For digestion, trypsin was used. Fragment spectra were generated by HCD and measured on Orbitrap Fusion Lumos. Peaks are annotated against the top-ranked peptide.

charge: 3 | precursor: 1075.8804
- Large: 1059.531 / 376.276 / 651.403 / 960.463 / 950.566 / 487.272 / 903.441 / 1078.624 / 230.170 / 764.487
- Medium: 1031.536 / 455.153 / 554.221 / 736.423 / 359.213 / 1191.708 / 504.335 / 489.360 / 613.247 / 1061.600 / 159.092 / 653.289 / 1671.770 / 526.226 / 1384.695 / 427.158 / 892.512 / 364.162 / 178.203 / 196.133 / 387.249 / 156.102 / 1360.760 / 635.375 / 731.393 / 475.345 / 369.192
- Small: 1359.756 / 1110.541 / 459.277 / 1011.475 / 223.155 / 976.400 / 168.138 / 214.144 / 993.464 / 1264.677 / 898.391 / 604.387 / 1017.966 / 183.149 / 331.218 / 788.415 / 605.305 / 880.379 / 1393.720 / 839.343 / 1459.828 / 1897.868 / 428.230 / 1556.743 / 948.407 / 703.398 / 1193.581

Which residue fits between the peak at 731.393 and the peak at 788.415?
That is a gap of 57.022, so it matches glycine (G) (residue mass 57.021).

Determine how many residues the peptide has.
24 residues in total.

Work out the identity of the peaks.
1059.531 [b8]; 376.276 [y1]; 651.403 [y3]; 960.463 [b7]; 950.566 [y5]; 487.272 [b2]; 903.441 [b6]; 1078.624 [y6]; 230.170 [cleaved tag]; 764.487 [y4]; 1031.536 [a8]; 359.213 [b1]; 1191.708 [y7]; 504.335 [y2]; 613.247 [int(PLDGDD)]; 1061.600 [y6-17]; 159.092 [immonium W]; 1671.770 [b14]; 1384.695 [b11]; 364.162 [int(PEH)]; 731.393 [b4]; 459.277 [a2]; 1017.966 [b17^2]; 331.218 [a1]; 788.415 [b5]; 605.305 [int(PEHIQ)]; 1897.868 [b16]; 428.230 [int(IQW)]; 1556.743 [b13]; 703.398 [a4]

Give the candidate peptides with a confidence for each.
(tmt)-EQPFGDGVPLDGDDPEHIQWIFQK(tmt) (99%)

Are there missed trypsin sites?
No site was missed.

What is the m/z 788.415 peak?
The ion b5 gives the peak at m/z 788.415; it corresponds to the first 5 residues (EQPFG), charge 1+.

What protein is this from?
NEDD8-activating enzyme E1 catalytic subunit (Uba3, Q8C878), residues 261 to 284.